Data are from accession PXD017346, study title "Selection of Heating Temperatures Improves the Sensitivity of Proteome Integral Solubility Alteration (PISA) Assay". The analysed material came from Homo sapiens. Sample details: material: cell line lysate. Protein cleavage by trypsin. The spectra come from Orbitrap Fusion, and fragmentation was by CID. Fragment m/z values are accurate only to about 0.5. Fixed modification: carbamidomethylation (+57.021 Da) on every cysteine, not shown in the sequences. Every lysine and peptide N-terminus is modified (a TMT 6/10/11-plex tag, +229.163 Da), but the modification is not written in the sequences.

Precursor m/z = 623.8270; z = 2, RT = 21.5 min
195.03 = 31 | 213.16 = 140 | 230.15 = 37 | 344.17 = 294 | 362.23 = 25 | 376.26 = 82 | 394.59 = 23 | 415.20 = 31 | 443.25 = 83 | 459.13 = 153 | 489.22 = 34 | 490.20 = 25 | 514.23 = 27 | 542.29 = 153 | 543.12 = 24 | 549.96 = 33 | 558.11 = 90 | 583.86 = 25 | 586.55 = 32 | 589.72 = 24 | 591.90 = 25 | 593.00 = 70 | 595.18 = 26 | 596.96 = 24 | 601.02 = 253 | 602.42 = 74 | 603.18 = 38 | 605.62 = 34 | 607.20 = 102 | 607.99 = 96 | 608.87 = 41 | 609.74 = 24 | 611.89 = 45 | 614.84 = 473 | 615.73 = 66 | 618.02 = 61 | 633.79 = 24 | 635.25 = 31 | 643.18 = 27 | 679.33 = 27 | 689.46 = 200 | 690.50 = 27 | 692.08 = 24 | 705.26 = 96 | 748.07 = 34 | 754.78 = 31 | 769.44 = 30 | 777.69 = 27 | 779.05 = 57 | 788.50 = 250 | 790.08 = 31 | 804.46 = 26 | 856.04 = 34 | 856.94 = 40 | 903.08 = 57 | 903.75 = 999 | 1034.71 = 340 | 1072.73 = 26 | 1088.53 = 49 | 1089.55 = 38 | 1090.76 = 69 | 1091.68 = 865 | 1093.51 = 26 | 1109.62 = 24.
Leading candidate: NVVFVDMGH
ID confidence: 99%
Monoisotopic mass: 1245.6379 Da
Precursor error: +1.3 ppm
Intensity explained: 68%
Bond coverage: 6 of 8
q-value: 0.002
Protein: Heat shock 70 kDa protein 4 (HSPA4, P34932)
Location: 197-205
Species: Homo sapiens
Termini: one end was not made by the enzyme
Order not fixed by the main ion series: N1-V2, D6-M7
Peak annotations: 213.16 y2; 459.13 y4; 558.11 y5; 705.26 y6; 804.46 y7; 443.25 b2; 542.29 b3; 689.46 b4; 788.50 b5; 1034.71 b7; 1091.68 b8; 195.03 y2-H2O; 415.20 a2; 514.23 a3; 344.17 y3 or b1; 903.75 b6 or y8; 614.84 precursor-H2O^2; 543.12 b3 13C; 690.50 b4 13C